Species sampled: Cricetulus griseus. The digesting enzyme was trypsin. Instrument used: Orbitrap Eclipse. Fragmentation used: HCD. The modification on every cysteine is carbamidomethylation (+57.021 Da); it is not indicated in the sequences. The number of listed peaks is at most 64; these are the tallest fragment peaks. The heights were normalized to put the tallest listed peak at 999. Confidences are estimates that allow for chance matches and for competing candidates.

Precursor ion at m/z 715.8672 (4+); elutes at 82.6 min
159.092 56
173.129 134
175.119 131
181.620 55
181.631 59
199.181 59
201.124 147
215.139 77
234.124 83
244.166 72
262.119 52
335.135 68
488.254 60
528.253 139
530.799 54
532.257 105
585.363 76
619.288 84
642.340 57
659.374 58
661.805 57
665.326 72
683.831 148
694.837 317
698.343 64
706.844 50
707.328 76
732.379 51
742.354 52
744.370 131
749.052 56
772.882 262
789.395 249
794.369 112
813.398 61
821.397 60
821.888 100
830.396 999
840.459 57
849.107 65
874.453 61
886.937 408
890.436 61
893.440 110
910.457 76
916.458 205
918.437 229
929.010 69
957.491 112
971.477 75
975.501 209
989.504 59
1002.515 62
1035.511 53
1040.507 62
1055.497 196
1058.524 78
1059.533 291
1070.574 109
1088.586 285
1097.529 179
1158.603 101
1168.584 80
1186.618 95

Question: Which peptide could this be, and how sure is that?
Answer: LSDSTLKETLLN[Deamidated]GVGYLHEGLSPMER (secure, 99%)

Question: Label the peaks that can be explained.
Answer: 175.119 = y1 +R, 532.257 = y4 +PME, 619.288 = y5 +S, 732.379 = y6 +L, 789.395 = y7 +G, 918.437 = y8 +E, 1055.497 = y9 +H, 528.253 = y9 2+, 1168.584 = y10 +L, 694.837 = y12 2+ +GY, 744.370 = y13 2+ +V, 772.882 = y14 2+ +G, 830.396 = y15 2+ +N[Deamidated], 886.937 = y16 2+ +L, 1058.524 = y19 2+ +ETL, 849.107 = y23 3+, 916.458 = y25 3+ +SD, 201.124 = b2 +LS, 874.453 = b8, 975.501 = b9 +T, 488.254 = b9 2+, 1088.586 = b10 +L, 821.397 = y15-H2O 2+, 821.888 = y15-NH3 2+, 957.491 = b9-H2O, 1070.574 = b10-H2O, 173.129 = a2, 215.139 = int. TL